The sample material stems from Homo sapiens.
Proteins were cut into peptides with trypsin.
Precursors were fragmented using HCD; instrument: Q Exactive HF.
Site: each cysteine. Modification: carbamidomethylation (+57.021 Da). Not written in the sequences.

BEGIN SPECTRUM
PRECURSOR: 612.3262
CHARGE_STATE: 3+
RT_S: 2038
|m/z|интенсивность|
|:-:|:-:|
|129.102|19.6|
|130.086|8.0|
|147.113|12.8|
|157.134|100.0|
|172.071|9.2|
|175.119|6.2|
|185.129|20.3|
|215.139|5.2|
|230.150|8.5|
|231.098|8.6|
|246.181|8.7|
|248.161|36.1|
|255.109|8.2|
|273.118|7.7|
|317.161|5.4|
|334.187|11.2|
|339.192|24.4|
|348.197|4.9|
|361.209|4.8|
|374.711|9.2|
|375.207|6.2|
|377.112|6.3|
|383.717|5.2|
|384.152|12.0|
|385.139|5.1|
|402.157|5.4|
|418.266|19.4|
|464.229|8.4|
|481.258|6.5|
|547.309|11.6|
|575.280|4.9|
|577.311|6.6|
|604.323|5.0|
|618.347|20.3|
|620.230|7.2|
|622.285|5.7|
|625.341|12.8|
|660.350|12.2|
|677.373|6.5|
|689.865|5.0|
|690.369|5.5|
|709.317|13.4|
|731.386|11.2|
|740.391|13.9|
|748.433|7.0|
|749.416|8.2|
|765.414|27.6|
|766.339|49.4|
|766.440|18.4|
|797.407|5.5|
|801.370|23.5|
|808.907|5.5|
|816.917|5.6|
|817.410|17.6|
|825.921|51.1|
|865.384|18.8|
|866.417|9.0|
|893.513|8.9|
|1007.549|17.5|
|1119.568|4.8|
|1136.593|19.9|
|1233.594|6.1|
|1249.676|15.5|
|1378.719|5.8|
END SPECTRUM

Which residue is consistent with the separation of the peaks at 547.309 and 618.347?
Here the gap is 71.038, a match for alanine (A) with its residue mass of 71.037.

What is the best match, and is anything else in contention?
AIGNTELENKFAEGITK
Probability: 99%
Competing matches: n/a

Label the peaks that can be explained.
y1-H2O at 129.102; y1-NH3 at 130.086; y1 at 147.113; a2 at 157.134; int GN at 172.071; b2 at 185.129; int IT at 215.139; y2-H2O at 230.150; int TE at 231.098; y2 at 248.161; int GNT-H2O at 255.109; int GNT at 273.118; y4 at 418.266; y5 at 547.309; y6 at 618.347; y11++ at 625.341; y12++ at 689.865; y12++ iso1 at 690.369; y13-H2O++ at 731.386; y13++ at 740.391; y7 at 765.414; y14++ at 797.407; y15-H2O++ at 816.917; y15-NH3++ at 817.410; y15++ at 825.921; y8 at 893.513; y9 at 1007.549; y10-NH3 at 1119.568; y10 at 1136.593; y11 at 1249.676; y12 at 1378.719

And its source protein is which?
Exosome RNA helicase MTR4 (MTREX, P42285), residues 1013 to 1029.

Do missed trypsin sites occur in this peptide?
It contains 1, located after K10.

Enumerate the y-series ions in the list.
y1, y2, y4, y5, y6, y7, y8, y9, y10, y11, y12, y13, y14 and y15.

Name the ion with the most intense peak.
At m/z 157.134: a2, corresponding to the first 2 residues (AI), charge 1+, minus CO.